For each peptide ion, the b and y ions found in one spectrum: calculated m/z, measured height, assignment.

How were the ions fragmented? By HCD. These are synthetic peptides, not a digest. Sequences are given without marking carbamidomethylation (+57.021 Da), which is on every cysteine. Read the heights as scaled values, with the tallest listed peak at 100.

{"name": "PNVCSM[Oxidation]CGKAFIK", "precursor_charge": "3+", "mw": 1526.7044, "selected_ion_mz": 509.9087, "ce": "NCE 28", "ions": [[147.11, 49, "y1"], [212.10, 88, "b2"], [260.20, 13, "y2"], [311.17, 26, "b3"], [332.21, 1, "y6^2"], [407.27, 7, "y3"], [412.23, 6, "y7^2"], [471.20, 11, "b4"], [478.30, 15, "y4"], [485.75, 8, "y8^2"], [525.71, 2, "b9^2"], [529.26, 31, "y9^2"], [558.23, 6, "b5"], [561.23, 19, "b10^2"], [606.40, 4, "y5"], [609.28, 100, "y10^2"], [634.76, 22, "b11^2"], [658.81, 97, "y11^2"], [663.42, 13, "y6"], [691.31, 6, "b12^2"], [705.27, 4, "b6"], [715.83, 98, "y12^2"], [823.45, 14, "y7"], [865.30, 2, "b7"], [922.32, 2, "b8"], [970.48, 4, "y8"], [1050.42, 2, "b9"], [1057.52, 10, "y9"], [1217.55, 7, "y10"], [1268.52, 2, "b11"]]}

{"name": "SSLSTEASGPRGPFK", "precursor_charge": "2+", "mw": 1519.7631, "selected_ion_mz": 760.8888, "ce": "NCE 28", "ions": [[147.11, 22, "y1"], [175.07, 19, "b2"], [288.16, 22, "b3"], [375.19, 25, "b4"], [448.26, 16, "y4"], [458.75, 9, "y9^2"], [573.80, 25, "y11^2"], [605.28, 9, "b6"], [617.31, 69, "y12^2"], [673.86, 69, "y13^2"], [676.31, 12, "b7"], [701.41, 28, "y6"], [717.37, 38, "y14^2"], [758.43, 66, "y7"], [845.46, 84, "y8"], [916.50, 100, "y9"], [1045.54, 75, "y10"], [1073.52, 16, "b11"], [1130.54, 9, "b12"], [1146.59, 53, "y11"], [1233.62, 66, "y12"], [1374.66, 28, "b14"]]}

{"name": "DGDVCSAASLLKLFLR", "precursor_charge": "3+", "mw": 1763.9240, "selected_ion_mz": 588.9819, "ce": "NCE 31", "ions": [[173.06, 10, "b2"], [175.12, 8, "y1"], [288.08, 54, "b3"], [387.15, 6, "b4"], [395.27, 1, "y6^2"], [435.27, 5, "y3"], [451.81, 1, "y7^2"], [495.33, 2, "y8^2"], [530.85, 9, "y9^2"], [548.36, 8, "y4"], [566.37, 16, "y10^2"], [609.88, 47, "y11^2"], [676.45, 10, "y5"], [689.90, 100, "y12^2"], [739.43, 17, "y13^2"], [789.53, 8, "y6"], [796.95, 7, "y14^2"], [902.62, 5, "y7"], [989.65, 10, "y8"], [1060.69, 6, "y9"], [1131.72, 2, "y10"]]}

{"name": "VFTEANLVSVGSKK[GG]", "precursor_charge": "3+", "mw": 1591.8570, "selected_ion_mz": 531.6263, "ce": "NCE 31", "ions": [[247.14, 13, "b2"], [261.16, 9, "y1"], [316.69, 2, "y5^2"], [348.19, 3, "b3"], [360.21, 3, "y6^2"], [389.25, 10, "y2"], [409.74, 1, "y7^2"], [476.28, 14, "y3"], [533.30, 63, "y4"], [548.27, 4, "b5"], [632.37, 18, "y5"], [673.87, 3, "y12^2"], [719.40, 100, "y6"], [747.40, 4, "y13^2"], [775.40, 19, "b7"], [818.47, 19, "y7"], [874.47, 1, "b8"], [931.56, 4, "y8"], [1045.60, 3, "y9"], [1116.64, 3, "y10"]]}

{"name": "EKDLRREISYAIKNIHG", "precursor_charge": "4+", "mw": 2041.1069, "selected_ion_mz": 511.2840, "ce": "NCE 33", "ions": [[213.10, 42, "y2"], [284.66, 10, "y5^2"], [326.18, 12, "y3"], [341.21, 7, "y6^2"], [373.17, 5, "b3"], [415.56, 5, "y11^3"], [440.23, 25, "y4"], [557.32, 14, "y14^3"], [564.31, 12, "b9^2"], [568.32, 47, "y5"], [572.98, 12, "b14^3"], [595.66, 5, "y15^3"], [610.68, 7, "b15^3"], [622.84, 7, "y11^2"], [645.84, 39, "b10^2"], [681.36, 100, "b11^2"], [737.90, 29, "b12^2"], [801.95, 12, "b13^2"]]}

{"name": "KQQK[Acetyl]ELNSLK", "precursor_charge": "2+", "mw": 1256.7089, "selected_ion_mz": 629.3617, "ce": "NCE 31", "ions": [[147.11, 85, "y1"], [257.16, 25, "b2"], [260.20, 37, "y2"], [342.69, 8, "b5^2"], [347.23, 43, "y3"], [385.22, 18, "b3"], [399.23, 6, "b6^2"], [437.26, 8, "y7^2"], [456.25, 9, "b7^2"], [461.27, 45, "y4"], [499.77, 43, "b8^2"], [501.28, 6, "y8^2"], [555.32, 15, "b4"], [556.31, 71, "b9^2"], [565.31, 26, "y9^2"], [574.36, 46, "y5"], [684.37, 34, "b5"], [703.40, 45, "y6"], [797.45, 37, "b6"], [873.50, 62, "y7"], [911.49, 22, "b7"], [998.53, 45, "b8"], [1001.56, 100, "y8"], [1111.61, 42, "b9"], [1129.62, 69, "y9"]]}

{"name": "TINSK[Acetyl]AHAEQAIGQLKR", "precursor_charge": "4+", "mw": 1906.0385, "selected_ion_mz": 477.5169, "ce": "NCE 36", "ions": [[175.12, 20, "y1"], [215.14, 15, "b2"], [301.19, 12, "y5^2"], [303.21, 7, "y2"], [329.18, 3, "b3"], [357.73, 6, "y6^2"], [393.25, 2, "y7^2"], [416.30, 13, "y3"], [526.96, 2, "y14^3"], [544.36, 11, "y4"], [557.32, 4, "y10^2"], [601.38, 100, "y5"], [625.85, 14, "y11^2"], [661.37, 8, "y12^2"], [714.46, 30, "y6"], [746.42, 7, "y13^2"], [785.50, 19, "y7"], [789.94, 12, "y14^2"], [846.96, 2, "y15^2"], [913.56, 8, "y8"], [1042.60, 9, "y9"], [1113.64, 12, "y10"], [1250.70, 2, "y11"]]}

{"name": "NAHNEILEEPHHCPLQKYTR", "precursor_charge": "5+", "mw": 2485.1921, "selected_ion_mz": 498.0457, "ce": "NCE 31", "ions": [[175.12, 13, "y1"], [186.09, 2, "b2"], [276.17, 5, "y2"], [283.62, 11, "b5^2"], [284.17, 86, "y4^2"], [323.15, 12, "b3"], [401.54, 3, "y9^3"], [437.19, 14, "b4"], [439.23, 29, "y3"], [447.23, 27, "y10^3"], [453.26, 15, "y7^2"], [479.58, 68, "y11^3"], [522.59, 10, "y12^3"], [533.28, 24, "y8^2"], [565.61, 36, "y13^3"], [566.23, 72, "b5"], [567.32, 34, "y4"], [601.81, 60, "y9^2"], [603.30, 100, "y14^3"], [641.00, 7, "y15^3"], [670.34, 57, "y10^2"], [679.32, 21, "b6"], [695.38, 40, "y5"], [718.86, 75, "y11^2"], [783.39, 16, "y12^2"], [792.40, 3, "b7"], [808.47, 5, "y6"], [847.91, 24, "y13^2"], [904.45, 10, "y14^2"], [905.52, 34, "y7"], [960.99, 3, "y15^2"], [1065.55, 18, "y8"], [1202.61, 11, "y9"]]}